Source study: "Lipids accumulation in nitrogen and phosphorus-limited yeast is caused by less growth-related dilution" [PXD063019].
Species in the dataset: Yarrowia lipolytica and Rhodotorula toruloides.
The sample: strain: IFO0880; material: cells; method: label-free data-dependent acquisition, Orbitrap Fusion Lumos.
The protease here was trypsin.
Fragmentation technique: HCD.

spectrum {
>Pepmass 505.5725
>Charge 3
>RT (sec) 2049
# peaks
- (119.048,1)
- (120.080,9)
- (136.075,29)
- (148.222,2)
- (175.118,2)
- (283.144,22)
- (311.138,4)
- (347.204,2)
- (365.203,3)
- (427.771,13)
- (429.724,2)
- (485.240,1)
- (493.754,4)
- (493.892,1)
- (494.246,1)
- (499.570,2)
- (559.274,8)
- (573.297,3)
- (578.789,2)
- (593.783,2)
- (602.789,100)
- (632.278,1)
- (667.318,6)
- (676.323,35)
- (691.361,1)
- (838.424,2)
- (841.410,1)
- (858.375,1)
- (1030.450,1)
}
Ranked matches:
* YFSMQERPETAR, very high
PTMs: none
Formula: C65H99N19O21S
Monoisotopic mass: 1513.6984 Da
Precursor mass error: -1.8 ppm
Cleavages seen: 9 of 11
From protein: Proteophosphoglycan ppg4 (FGENESH: predicted gene_7.456, A0A0K3CI82)
Residues: 246-257
Species: Rhodotorula toruloides
Neutral mass: 1513.696 Da
Order not shown by the fragments: P8-E9, T10-A11
Identified fragments: 120.080 immonium F, 136.075 immonium Y, 175.118 y1, 283.144 a2, 311.138 b2, 347.204 y3, 365.203 y6++, 429.724 y7++, 485.240 y8-NH3++, 493.754 y8++, 499.570 precursor-H2O+++, 559.274 y9++, 573.297 y5, 593.783 y10-H2O++, 602.789 y10++, 667.318 y11-H2O++, 676.323 y11++, 841.410 y7-NH3